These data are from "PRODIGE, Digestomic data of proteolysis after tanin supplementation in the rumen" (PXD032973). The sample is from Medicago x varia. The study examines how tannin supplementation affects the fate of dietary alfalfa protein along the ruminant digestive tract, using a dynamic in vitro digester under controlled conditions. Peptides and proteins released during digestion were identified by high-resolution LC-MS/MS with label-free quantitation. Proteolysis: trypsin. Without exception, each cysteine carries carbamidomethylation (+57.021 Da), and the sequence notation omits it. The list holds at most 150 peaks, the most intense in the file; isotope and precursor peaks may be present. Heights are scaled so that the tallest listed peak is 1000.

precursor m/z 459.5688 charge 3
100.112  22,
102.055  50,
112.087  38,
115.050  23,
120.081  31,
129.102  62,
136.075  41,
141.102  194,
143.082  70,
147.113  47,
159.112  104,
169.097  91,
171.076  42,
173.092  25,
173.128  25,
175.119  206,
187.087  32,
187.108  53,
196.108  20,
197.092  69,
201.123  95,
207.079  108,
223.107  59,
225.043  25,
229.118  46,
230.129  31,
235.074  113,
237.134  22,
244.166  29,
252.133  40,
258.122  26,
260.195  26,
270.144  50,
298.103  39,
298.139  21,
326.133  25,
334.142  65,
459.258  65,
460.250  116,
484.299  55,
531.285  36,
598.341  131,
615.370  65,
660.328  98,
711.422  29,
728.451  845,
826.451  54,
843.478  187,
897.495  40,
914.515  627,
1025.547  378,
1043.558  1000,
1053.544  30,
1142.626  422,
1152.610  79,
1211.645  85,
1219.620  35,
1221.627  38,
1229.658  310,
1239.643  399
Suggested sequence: M[+15.9949]SVEADINGLRR 0.95
Modified residues: oxidation on M1; Calculated monoisotopic mass: 1375.6878 Da; Precursor error: -2.3 ppm; Bond coverage: 8 of 11; Observed mass: 1375.685 Da; Order taken from the database: N8-R11
Fragment annotation:
* 175.119 = y1
* 615.370 = y5
* 728.451 = y6
* 843.478 = y7
* 914.515 = y8
* 1043.558 = y9
* 1142.626 = y10
* 1229.658 = y11
* 235.074 = b2
* 334.142 = b3
* 484.299 = y4-NH3
* 598.341 = y5-NH3
* 711.422 = y6-NH3
* 826.451 = y7-NH3
* 897.495 = y8-NH3
* 1025.547 = y9-H2O
* 1211.645 = y11-H2O
* 171.076 = b2-CH4SO
* 270.144 = b3-CH4SO
* 207.079 = a2
* 159.112 = internal-SV-CO
* 169.097 = internal-SV-H2O
* 187.108 = internal-SV
* 201.123 = internal-VE-CO
* 229.118 = internal-VE
* 102.055 = immonium E
* 112.087 = immonium R-NH3